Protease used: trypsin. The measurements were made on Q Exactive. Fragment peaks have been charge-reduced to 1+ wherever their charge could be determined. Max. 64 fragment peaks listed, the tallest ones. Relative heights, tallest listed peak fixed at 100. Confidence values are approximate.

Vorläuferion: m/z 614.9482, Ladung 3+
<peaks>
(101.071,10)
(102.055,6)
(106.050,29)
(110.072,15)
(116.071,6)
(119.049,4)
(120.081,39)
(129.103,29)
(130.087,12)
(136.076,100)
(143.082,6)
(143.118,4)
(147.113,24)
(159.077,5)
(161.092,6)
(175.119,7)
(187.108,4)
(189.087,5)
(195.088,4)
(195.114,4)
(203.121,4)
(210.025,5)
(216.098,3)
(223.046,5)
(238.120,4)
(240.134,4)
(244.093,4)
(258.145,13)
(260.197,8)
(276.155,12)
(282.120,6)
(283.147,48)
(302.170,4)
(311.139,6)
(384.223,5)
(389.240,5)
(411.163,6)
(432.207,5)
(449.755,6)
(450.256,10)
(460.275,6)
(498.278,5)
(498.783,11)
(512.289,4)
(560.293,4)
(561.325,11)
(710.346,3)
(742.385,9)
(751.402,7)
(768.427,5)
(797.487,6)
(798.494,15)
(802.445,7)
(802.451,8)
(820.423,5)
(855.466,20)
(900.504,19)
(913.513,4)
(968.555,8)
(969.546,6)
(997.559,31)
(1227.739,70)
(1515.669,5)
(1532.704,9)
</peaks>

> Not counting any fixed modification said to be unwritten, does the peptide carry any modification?
Reportable modification: yes; oxidation to kynurenine on W10.

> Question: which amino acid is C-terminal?
Lysine [K].

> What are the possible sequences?
YFSGHENEQW[Trp->Kynurenin]TAIEK
Reliability: 90%

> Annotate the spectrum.
136.076: imm. Y
283.147: a2
120.081: imm. F
129.103: y1-18
147.113: y1
110.072: imm. H
258.145: y2-18
276.155: y2
130.087: y1-17
561.325: y5
101.071: imm. Q
1532.704: y13
751.402: y6
282.120: internal SGH
460.275: y4
311.139: b2
411.163: internal SGHE
102.055: imm. E
1515.669: y13-17
389.240: y3
195.088: internal GH
244.093: internal EN
216.098: internal EN-28

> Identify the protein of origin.
Variant surface glycoprotein MITAT 1.2 (P26332), residues 326 to 340.

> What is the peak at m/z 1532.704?
Peak at m/z 1532.704, assigned y13: the last 13 residues (SGHENEQWTAIEK), charge 1+.

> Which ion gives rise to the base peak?
The peak at m/z 136.076 comes from imm. Y, that is, the immonium ion of tyrosine.